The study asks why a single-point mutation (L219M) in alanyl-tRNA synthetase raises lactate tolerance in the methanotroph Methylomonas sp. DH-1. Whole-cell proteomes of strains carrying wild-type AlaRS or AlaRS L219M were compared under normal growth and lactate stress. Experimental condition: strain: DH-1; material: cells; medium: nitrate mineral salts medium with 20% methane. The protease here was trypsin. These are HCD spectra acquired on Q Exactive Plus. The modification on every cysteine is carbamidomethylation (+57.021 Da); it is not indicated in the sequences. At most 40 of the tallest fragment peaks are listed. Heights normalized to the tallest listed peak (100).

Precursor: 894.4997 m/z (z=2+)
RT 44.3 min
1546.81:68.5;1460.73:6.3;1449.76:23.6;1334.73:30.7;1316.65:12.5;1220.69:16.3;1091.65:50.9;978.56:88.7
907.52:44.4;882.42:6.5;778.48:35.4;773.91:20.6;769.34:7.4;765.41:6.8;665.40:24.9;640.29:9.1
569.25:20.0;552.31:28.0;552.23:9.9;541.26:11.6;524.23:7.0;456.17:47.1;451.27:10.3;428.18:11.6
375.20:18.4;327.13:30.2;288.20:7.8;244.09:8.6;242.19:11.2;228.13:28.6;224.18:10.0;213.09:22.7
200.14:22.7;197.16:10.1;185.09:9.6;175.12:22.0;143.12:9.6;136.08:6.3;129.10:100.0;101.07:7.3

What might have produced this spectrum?
KLPDNELAELITYIR (prob. 99%)

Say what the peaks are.
| m/z | ion |
|---|---|
| 136.08 | Imm-Y |
| 175.12 | y1 |
| 185.09 | int(PD-28) |
| 213.09 | int(PD) |
| 224.18 | b2-18 |
| 242.19 | b2 |
| 244.09 | int(NE) |
| 288.20 | y2 |
| 327.13 | int(PDN) |
| 451.27 | y3 |
| 456.17 | int(PDNE) |
| 552.31 | y4 |
| 569.25 | int(PDNEL) |
| 640.29 | int(PDNELA) |
| 665.40 | y5 |
| 773.91 | y13^2+ |
| 778.48 | y6 |
| 907.52 | y7 |
| 978.56 | y8 |
| 1091.65 | y9 |
| 1220.69 | y10 |
| 1334.73 | y11 |
| 1449.76 | y12 |
| 1546.81 | y13 |

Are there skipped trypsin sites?
1 found, after K1.